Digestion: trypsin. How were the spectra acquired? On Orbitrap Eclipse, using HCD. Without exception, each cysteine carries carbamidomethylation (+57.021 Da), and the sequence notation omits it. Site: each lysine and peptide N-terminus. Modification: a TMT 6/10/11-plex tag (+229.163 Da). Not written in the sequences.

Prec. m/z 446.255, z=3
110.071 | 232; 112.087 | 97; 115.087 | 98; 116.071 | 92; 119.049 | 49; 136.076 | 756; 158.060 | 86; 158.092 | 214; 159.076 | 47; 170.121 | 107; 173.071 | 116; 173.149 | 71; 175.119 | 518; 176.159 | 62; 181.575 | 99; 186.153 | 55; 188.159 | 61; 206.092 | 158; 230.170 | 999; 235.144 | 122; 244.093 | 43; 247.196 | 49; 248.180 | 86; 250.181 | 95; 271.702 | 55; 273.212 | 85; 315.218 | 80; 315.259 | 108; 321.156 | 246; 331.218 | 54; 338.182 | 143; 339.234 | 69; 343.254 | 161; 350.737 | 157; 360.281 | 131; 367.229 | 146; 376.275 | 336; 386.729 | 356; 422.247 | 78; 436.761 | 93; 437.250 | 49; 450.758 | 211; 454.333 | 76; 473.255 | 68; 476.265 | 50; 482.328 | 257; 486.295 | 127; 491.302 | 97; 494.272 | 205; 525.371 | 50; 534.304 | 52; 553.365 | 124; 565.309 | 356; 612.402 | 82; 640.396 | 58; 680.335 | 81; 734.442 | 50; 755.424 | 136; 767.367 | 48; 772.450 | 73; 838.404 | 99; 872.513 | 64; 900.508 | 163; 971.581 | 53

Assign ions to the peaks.
y1 +R 175.119
y2 +Y 338.182
y3 +V 437.250
y4 +G 494.272
y5 +A 565.309
y6 +D 680.335
y7 +S 767.367
y8 +A 838.404
b1 +L 343.254
b2++ +R 250.181
b5 +ASD 772.450
b5++ 386.729
b6++ +A 422.247
b7 +G 900.508
b7++ 450.758
y1-NH3 158.092
y2-NH3 321.156
y4-H2O 476.265
b2-NH3 482.328
b3-NH3 553.365
b4-NH3 640.396
b5-NH3 755.424
a1 315.259
a7 872.513
internal AS 159.076
internal DAG 244.093
immonium R-NH3 112.087
immonium Y 136.076
tag ion 230.170

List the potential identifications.
LRASDAGVYR - 99%

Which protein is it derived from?
Versican core protein (Vcan, E9PYH0), residues 120 to 129.

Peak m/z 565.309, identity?
The ion at m/z 565.309 is y5, corresponding to the last 5 residues (AGVYR), charge 1+.